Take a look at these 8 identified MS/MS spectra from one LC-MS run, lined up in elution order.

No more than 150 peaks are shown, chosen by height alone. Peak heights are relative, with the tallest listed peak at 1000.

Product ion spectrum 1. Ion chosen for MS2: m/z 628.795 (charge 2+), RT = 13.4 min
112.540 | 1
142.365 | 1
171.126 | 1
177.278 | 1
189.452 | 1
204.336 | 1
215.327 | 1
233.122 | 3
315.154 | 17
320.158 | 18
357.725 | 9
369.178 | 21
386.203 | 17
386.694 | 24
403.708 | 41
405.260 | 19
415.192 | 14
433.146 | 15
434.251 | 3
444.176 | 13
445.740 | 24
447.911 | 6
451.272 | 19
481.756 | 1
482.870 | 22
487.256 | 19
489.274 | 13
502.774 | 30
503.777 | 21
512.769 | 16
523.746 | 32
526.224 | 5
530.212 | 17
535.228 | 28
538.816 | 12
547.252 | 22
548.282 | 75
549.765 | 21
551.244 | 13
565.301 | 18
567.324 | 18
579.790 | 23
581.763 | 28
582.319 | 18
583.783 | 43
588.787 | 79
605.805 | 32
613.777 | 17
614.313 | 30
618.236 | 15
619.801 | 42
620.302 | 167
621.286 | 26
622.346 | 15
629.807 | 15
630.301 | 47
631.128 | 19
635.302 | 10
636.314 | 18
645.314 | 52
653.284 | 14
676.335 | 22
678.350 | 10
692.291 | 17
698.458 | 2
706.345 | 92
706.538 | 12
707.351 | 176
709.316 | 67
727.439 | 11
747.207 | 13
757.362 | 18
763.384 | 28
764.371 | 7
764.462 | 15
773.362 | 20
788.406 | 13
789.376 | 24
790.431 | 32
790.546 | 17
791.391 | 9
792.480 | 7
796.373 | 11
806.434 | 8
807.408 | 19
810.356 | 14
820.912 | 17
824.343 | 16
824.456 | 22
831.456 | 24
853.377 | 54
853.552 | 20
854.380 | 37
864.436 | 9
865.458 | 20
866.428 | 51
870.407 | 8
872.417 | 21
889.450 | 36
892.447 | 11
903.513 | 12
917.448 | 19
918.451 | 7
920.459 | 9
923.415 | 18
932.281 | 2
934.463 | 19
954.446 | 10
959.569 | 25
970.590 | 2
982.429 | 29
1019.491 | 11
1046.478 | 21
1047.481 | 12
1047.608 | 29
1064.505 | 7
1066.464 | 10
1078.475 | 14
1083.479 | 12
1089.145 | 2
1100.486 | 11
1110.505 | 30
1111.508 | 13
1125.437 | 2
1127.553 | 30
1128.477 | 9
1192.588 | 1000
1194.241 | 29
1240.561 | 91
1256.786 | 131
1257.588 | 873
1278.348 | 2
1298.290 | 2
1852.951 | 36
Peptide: RYLDSAM[Oxidation]QEK
ID confidence: 0.90
Formula: C52H85N15O19S | Calculated mass: 1255.5867 Da | Cleavages seen: 7 of 9 | Species: Homo sapiens
Assignments:
| m/z | ion |
|---|---|
| 551.244 | y4+ |
| 709.316 | y6+ |
| 824.343 | y7+ |
| 1100.486 | y9+ |
| 548.282 | b4+ |
| 635.302 | b5+ |
| 706.345 | b6+ |
| 853.377 | b7+ |
| 1110.505 | b9+ |
| 386.203 | y3-H2O+ |
| 645.314 | y6-CH4SO+ |
| 692.291 | y6-NH3+ |
| 1083.479 | y9-NH3+ |
| 917.448 | b8-CH4SO+ |
| 1046.478 | b9-CH4SO+ |
| 405.260 | a3+ |
| 678.350 | a6+ |
| 619.801 | precursor-H2O++ |
| 854.380 | b7+ M+1 |
| 918.451 | b8-CH4SO+ M+1 |
| 1047.481 | b9-CH4SO+ M+1 |
| 1111.508 | b9+ M+1 |

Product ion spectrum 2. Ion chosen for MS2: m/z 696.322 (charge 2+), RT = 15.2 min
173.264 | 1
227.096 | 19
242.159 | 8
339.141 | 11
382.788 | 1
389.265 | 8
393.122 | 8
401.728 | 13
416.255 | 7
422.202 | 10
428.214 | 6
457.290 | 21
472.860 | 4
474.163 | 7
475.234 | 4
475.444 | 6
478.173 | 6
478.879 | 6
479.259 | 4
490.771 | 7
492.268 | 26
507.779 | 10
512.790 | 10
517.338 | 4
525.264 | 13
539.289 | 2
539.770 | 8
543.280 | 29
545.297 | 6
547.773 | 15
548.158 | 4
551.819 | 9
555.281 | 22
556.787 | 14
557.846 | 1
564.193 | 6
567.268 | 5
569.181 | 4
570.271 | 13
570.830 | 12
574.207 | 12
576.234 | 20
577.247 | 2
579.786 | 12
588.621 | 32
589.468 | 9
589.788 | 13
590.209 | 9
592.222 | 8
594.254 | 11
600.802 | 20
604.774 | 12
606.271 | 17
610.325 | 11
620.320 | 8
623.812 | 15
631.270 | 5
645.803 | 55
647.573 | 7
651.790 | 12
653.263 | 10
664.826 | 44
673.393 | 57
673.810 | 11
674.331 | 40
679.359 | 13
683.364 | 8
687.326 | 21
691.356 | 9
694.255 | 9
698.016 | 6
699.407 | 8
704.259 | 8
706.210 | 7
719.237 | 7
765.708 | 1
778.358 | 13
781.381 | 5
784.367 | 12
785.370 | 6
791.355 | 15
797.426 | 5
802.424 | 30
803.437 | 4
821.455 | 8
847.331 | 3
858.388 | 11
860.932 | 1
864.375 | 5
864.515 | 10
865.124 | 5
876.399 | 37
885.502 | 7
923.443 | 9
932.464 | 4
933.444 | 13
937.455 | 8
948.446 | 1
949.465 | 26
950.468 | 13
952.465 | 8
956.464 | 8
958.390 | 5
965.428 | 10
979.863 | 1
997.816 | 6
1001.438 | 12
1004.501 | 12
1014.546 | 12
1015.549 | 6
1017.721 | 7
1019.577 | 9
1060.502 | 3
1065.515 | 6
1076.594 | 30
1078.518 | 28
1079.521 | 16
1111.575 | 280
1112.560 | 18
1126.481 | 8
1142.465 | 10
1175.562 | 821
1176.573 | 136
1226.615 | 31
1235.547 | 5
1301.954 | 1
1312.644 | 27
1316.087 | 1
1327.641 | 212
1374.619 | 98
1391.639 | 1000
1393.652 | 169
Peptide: TDPEM[Oxidation]EKELQR
ID confidence: 0.99
Formula: C56H94N16O23S | Calculated mass: 1390.6398 Da | Cleavages seen: 8 of 10 | Species: Homo sapiens
Assignments:
| m/z | ion |
|---|---|
| 416.255 | y3+ |
| 545.297 | y4+ |
| 673.393 | y5+ |
| 802.424 | y6+ |
| 401.728 | y6++ |
| 949.465 | y7+ |
| 475.234 | y7++ |
| 1078.518 | y8+ |
| 539.770 | y8++ |
| 1175.562 | y9+ |
| 645.803 | y10++ |
| 590.209 | b5+ |
| 847.331 | b7+ |
| 932.464 | y7-NH3+ |
| 1060.502 | y8-H2O+ |
| 1111.575 | y9-CH4SO+ |
| 579.786 | y9-NH3++ |
| 958.390 | b8-H2O+ |
| 687.326 | precursor-H2O++ |
| 1391.639 | precursor+ |
| 631.270 | int(PEM[Oxidation]EK) |
| 950.468 | y7+ M+1 |
| 1079.521 | y8+ M+1 |
| 1176.573 | y9+ M+1 |

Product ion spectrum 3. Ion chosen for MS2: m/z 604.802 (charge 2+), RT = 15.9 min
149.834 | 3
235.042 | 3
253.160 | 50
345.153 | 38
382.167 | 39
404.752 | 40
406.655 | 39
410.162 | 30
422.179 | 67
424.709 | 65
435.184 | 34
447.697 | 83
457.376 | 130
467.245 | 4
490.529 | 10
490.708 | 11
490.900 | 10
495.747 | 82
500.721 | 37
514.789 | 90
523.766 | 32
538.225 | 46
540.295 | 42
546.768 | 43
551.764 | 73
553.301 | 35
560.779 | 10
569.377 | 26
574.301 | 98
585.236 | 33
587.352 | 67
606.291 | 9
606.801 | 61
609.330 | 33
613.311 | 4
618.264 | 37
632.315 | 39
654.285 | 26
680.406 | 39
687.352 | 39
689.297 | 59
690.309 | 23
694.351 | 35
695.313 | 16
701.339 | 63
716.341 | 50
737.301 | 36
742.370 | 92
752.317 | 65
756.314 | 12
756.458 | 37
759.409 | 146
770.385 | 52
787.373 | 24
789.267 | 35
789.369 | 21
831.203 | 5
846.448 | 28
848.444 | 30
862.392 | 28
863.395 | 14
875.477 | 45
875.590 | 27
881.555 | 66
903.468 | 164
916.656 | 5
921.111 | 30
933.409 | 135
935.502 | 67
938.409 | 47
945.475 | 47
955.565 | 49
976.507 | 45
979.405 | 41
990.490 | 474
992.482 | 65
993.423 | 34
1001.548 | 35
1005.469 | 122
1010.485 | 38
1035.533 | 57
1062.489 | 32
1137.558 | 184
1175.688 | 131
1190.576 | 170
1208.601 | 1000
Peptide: AFSGSGNRLDGK
ID confidence: 0.99
Formula: C50H81N17O18 | Calculated mass: 1207.5945 Da | Cleavages seen: 7 of 11 | Species: Homo sapiens
Assignments:
| m/z | ion |
|---|---|
| 759.409 | y7+ |
| 846.448 | y8+ |
| 903.468 | y9+ |
| 990.490 | y10+ |
| 495.747 | y10++ |
| 1137.558 | y11+ |
| 1005.469 | b10+ |
| 1062.489 | b11+ |
| 742.370 | y7-NH3+ |
| 345.153 | b4-H2O+ |
| 1208.601 | precursor+ |

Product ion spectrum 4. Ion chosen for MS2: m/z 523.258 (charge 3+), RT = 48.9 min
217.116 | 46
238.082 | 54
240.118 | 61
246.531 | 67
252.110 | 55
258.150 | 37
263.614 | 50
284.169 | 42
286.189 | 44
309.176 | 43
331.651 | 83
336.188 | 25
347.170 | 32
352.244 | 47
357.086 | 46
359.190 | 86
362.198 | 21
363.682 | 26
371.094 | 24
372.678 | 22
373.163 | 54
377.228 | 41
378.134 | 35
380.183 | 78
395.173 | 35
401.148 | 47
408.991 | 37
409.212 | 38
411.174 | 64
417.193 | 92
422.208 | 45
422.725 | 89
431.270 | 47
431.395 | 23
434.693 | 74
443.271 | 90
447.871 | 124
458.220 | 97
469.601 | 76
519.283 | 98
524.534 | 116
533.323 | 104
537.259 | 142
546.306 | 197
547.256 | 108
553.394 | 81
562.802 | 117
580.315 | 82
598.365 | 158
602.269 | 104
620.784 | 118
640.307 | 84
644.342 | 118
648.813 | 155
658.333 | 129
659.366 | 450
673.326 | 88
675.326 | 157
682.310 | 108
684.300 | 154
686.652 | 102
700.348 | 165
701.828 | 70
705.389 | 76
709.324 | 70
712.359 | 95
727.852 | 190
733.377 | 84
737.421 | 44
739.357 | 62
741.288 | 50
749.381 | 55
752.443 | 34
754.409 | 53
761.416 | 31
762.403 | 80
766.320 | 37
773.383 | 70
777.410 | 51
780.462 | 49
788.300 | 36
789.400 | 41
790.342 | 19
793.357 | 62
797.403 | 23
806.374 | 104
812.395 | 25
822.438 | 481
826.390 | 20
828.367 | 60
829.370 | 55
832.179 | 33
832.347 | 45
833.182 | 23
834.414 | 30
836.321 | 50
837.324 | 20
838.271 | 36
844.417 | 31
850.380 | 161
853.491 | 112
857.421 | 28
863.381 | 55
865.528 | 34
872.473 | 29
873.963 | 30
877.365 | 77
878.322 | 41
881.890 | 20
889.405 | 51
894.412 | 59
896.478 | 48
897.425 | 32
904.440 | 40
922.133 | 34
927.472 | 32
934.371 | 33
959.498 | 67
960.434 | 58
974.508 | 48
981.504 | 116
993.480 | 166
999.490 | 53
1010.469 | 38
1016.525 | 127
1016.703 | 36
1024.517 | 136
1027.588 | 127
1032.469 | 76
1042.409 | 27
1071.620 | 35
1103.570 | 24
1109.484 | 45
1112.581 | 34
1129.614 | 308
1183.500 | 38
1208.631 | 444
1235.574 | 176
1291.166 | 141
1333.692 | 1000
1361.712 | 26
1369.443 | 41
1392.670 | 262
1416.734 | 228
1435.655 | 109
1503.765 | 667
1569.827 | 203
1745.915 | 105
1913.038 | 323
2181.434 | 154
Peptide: SM[Oxidation]GFIGHYLDQKR
ID confidence: 0.99
Formula: C69H106N20O20S | Calculated mass: 1566.7613 Da | Cleavages seen: 7 of 12 | Species: Homo sapiens
Assignments:
| m/z | ion |
|---|---|
| 431.270 | y3+ |
| 546.306 | y4+ |
| 822.438 | y6+ |
| 959.498 | y7+ |
| 1016.525 | y8+ |
| 1129.614 | y9+ |
| 1333.692 | y11+ |
| 286.189 | y2-NH3+ |
| 999.490 | y8-NH3+ |
| 1112.581 | y9-NH3+ |
| 658.333 | y11-H2O++ |
| 1416.734 | y12-CH4SO+ |

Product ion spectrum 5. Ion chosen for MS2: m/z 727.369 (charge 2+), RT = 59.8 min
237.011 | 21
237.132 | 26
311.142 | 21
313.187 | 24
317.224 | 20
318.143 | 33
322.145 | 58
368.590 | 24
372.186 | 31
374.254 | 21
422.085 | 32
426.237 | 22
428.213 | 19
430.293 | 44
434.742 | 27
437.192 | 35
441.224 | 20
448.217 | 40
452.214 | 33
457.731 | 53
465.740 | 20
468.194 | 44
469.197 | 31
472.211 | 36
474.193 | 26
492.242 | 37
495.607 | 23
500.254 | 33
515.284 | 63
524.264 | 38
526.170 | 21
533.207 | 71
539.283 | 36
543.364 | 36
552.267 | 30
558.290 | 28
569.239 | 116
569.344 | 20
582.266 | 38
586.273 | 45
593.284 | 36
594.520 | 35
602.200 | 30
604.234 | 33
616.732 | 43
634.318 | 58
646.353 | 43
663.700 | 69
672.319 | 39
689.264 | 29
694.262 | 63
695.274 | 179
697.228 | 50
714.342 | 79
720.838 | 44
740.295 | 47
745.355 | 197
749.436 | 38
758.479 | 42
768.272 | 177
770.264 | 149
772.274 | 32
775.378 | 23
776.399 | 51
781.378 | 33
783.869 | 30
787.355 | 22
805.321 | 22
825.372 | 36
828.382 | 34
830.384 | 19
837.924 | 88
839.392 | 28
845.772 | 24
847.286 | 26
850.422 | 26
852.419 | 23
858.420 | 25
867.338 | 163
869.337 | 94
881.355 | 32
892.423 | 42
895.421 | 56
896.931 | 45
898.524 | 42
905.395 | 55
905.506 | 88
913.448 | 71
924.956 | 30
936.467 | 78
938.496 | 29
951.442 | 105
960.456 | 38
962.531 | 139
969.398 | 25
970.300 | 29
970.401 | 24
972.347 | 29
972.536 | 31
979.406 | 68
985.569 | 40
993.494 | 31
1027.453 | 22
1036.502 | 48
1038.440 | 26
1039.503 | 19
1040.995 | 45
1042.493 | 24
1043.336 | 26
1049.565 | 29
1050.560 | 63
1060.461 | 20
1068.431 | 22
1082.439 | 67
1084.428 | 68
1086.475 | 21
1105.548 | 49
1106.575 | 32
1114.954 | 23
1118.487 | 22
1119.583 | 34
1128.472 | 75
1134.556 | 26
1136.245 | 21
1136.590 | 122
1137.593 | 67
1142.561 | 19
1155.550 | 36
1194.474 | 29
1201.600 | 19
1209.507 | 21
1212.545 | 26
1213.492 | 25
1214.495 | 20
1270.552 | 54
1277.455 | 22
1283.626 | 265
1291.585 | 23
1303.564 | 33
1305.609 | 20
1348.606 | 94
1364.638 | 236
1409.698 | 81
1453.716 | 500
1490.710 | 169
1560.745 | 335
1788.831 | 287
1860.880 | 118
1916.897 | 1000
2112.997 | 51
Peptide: GLM[Oxidation]SSGM[Oxidation]SQLIGLK
ID confidence: 0.90
Formula: C60H108N16O21S2 | Calculated mass: 1452.7316 Da | Cleavages seen: 7 of 13 | Species: Homo sapiens
Assignments:
| m/z | ion |
|---|---|
| 430.293 | y4+ |
| 758.479 | y7+ |
| 905.506 | y8+ |
| 962.531 | y9+ |
| 1049.565 | y10+ |
| 1136.590 | y11+ |
| 1283.626 | y12+ |
| 318.143 | b3+ |
| 1119.583 | y11-NH3+ |
| 428.213 | b5-CH4SO+ |
| 474.193 | b5-H2O+ |
| 1137.593 | y11+ M+1 |

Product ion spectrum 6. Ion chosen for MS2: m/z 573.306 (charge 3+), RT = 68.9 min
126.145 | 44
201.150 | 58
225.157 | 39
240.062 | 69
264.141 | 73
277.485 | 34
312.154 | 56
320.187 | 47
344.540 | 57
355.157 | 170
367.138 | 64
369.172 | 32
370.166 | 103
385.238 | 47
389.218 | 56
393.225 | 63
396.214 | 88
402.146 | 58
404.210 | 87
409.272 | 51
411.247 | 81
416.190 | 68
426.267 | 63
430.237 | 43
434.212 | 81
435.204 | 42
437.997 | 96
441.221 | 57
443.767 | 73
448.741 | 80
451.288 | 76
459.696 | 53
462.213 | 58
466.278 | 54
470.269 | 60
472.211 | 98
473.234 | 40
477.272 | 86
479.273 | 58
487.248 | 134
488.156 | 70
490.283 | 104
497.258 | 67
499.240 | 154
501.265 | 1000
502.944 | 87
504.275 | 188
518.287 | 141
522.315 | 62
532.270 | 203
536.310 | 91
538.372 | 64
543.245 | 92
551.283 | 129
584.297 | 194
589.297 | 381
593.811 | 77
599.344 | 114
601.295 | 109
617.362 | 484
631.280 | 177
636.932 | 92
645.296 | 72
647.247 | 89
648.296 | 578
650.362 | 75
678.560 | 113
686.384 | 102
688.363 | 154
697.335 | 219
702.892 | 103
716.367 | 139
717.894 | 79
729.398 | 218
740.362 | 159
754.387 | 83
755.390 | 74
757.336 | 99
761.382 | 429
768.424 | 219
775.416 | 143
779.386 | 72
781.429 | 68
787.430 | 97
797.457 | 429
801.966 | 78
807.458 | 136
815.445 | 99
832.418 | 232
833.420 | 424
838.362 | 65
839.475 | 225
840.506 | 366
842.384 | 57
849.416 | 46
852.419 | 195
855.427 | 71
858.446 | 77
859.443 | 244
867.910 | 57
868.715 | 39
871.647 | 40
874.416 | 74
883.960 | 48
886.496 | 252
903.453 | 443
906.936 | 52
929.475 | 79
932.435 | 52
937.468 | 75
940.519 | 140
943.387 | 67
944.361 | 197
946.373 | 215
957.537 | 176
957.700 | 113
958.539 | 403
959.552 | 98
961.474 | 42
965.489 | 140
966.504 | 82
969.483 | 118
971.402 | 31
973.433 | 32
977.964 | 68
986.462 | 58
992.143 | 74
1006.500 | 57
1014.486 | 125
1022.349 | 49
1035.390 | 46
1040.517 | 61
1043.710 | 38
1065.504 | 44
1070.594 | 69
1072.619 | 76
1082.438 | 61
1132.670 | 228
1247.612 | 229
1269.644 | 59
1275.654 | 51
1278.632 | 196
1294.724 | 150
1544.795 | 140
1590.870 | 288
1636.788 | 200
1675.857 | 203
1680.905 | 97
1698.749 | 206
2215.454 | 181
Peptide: LKEVFPTAALM[Oxidation]PGAEK
ID confidence: 0.99
Formula: C78H128N18O23S | Calculated mass: 1716.9120 Da | Cleavages seen: 7 of 15 | Species: Homo sapiens
Assignments:
| m/z | ion |
|---|---|
| 404.210 | y4+ |
| 501.265 | y5+ |
| 648.296 | y6+ |
| 761.382 | y7+ |
| 832.418 | y8+ |
| 903.453 | y9+ |
| 551.283 | y11++ |
| 617.362 | b5+ |
| 886.496 | b8+ |
| 957.537 | b9+ |
| 479.273 | b9++ |
| 584.297 | y6-CH4SO+ |
| 631.280 | y6-NH3+ |
| 768.424 | y8-CH4SO+ |
| 225.157 | b2-NH3+ |
| 599.344 | b5-H2O+ |
| 797.457 | b7-H2O+ |
| 940.519 | b9-NH3+ |
| 470.269 | b9-H2O++ |
| 355.157 | int(PGAE) |
| 473.234 | int(EVFP) |
| 504.275 | int(KEVF) |
| 601.295 | int(PTAALM[Oxidation]) |

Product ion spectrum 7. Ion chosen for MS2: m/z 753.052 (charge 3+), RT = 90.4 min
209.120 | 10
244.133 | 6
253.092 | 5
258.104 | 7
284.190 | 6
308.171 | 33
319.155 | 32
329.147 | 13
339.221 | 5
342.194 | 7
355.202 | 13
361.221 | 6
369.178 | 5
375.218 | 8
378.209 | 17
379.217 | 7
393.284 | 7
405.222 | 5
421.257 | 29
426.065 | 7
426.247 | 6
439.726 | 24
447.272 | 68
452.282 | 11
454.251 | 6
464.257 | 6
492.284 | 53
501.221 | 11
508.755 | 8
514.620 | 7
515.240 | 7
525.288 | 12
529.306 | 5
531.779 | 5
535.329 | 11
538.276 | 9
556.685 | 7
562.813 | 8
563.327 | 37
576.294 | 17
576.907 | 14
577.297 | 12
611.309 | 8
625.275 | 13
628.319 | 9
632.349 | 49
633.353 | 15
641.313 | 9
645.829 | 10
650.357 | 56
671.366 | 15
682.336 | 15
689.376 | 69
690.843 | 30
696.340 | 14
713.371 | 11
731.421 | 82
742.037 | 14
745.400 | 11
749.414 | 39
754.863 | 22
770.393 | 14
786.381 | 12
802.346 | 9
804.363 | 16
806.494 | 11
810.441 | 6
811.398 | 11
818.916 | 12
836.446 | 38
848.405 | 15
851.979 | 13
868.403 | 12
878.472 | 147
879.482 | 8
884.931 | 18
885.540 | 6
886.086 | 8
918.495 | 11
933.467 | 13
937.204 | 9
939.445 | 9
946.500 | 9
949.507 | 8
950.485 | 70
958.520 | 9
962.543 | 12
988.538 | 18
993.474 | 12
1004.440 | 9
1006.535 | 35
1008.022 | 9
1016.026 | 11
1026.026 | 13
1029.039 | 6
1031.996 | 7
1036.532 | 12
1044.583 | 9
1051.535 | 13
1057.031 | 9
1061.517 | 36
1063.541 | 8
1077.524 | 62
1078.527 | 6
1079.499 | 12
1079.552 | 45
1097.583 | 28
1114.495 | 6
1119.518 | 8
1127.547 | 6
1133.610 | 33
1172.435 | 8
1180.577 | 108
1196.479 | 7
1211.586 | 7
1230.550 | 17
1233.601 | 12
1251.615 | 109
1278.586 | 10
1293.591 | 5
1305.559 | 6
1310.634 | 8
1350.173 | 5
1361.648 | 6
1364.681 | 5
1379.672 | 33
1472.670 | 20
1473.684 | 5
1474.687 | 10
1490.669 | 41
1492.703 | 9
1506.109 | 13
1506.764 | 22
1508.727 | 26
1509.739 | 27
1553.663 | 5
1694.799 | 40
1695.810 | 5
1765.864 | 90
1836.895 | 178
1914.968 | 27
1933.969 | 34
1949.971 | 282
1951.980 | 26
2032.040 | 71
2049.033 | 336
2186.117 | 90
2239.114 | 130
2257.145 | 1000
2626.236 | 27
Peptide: AHVLAASVEQATENFLEKGDK
ID confidence: 0.99
Formula: C98H157N27O34 | Calculated mass: 2256.1386 Da | Cleavages seen: 17 of 20 | Species: Homo sapiens
Assignments:
| m/z | ion |
|---|---|
| 319.155 | y3+ |
| 576.294 | y5+ |
| 689.376 | y6+ |
| 836.446 | y7+ |
| 950.485 | y8+ |
| 1079.552 | y9+ |
| 1180.577 | y10+ |
| 1251.615 | y11+ |
| 1379.672 | y12+ |
| 1508.727 | y13+ |
| 754.863 | y13++ |
| 1694.799 | y15+ |
| 1765.864 | y16+ |
| 1836.895 | y17+ |
| 1949.971 | y18+ |
| 2049.033 | y19+ |
| 2186.117 | y20+ |
| 308.171 | b3+ |
| 421.257 | b4+ |
| 492.284 | b5+ |
| 563.327 | b6+ |
| 650.357 | b7+ |
| 749.414 | b8+ |
| 375.218 | b8++ |
| 878.472 | b9+ |
| 1006.535 | b10+ |
| 671.366 | y6-H2O+ |
| 933.467 | y8-NH3+ |
| 1061.517 | y9-H2O+ |
| 1233.601 | y11-H2O+ |
| 1361.648 | y12-H2O+ |
| 2032.040 | y19-NH3+ |
| 1016.026 | y19-H2O++ |
| 632.349 | b7-H2O+ |
| 731.421 | b8-H2O+ |
| 988.538 | b10-H2O+ |
| 645.829 | b13-NH3++ |
| 535.329 | a6+ |
| 2257.145 | precursor+ |
| 577.297 | y5+ M+1 |
| 633.353 | b7-H2O+ M+1 |
| 879.482 | b9+ M+1 |
| 1509.739 | y13+ M+1 |
| 1695.810 | y15+ M+1 |

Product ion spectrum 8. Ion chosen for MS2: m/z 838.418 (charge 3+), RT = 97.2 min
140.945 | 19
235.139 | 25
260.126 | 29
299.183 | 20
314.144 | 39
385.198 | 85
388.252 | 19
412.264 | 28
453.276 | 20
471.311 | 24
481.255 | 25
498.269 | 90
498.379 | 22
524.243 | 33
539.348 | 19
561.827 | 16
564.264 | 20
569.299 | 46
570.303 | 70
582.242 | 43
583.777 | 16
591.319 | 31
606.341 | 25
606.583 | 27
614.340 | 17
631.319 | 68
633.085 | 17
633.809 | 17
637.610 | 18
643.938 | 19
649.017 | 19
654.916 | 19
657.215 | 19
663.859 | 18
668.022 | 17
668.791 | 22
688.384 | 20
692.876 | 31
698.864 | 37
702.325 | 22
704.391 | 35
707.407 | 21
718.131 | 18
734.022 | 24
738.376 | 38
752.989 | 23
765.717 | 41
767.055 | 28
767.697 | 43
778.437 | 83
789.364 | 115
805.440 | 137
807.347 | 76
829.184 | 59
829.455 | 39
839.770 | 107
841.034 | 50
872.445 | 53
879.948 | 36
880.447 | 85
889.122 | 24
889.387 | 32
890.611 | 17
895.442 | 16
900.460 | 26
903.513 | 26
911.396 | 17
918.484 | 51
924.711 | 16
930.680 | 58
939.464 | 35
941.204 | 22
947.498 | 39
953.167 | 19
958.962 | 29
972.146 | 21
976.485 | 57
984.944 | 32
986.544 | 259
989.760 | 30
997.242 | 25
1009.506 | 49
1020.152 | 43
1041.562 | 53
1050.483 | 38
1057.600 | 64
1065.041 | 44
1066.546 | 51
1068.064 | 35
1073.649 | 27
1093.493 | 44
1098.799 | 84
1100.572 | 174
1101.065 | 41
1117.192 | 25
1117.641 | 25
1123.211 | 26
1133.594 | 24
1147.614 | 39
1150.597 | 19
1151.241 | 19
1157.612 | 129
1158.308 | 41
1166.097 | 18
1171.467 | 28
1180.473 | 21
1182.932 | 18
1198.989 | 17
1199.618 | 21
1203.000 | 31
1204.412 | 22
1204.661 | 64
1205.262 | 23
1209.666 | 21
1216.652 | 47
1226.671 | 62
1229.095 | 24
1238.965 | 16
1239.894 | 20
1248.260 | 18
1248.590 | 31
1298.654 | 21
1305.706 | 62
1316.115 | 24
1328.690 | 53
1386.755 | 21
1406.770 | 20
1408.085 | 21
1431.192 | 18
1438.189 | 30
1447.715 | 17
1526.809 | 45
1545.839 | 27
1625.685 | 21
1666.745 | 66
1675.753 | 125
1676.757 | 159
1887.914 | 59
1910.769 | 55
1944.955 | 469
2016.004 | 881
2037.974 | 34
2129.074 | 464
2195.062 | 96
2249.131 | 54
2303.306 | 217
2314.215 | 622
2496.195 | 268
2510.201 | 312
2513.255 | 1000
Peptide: AQNAIAGEGM[Oxidation]GISHELITLEISSR
ID confidence: 0.90
Formula: C105H177N31O38S | Calculated mass: 2512.2592 Da | Cleavages seen: 11 of 23 | Species: Homo sapiens
Assignments:
| m/z | ion |
|---|---|
| 591.319 | y5+ |
| 704.391 | y6+ |
| 805.440 | y7+ |
| 692.876 | y12++ |
| 879.948 | y16++ |
| 1887.914 | y17+ |
| 1944.955 | y18+ |
| 2016.004 | y19+ |
| 2129.074 | y20+ |
| 1065.041 | y20++ |
| 1100.572 | y21++ |
| 2314.215 | y22+ |
| 1157.612 | y22++ |
| 314.144 | b3+ |
| 498.269 | b5+ |
| 569.299 | b6+ |
| 668.791 | b14-NH3++ |
| 789.364 | b16-H2O++ |
| 2513.255 | precursor+ |
| 1101.065 | y21++ M+1 |

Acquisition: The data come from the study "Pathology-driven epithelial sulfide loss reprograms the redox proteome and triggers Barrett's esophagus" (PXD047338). The analysed material came from Homo sapiens. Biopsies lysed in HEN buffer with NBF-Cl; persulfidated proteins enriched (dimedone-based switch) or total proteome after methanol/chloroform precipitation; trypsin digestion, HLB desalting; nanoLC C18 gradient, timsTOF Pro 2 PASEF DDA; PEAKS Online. The sample: material: esophageal biopsy. The peptides result from digestion with trypsin. Instrument for these spectra: timsTOF Pro 2.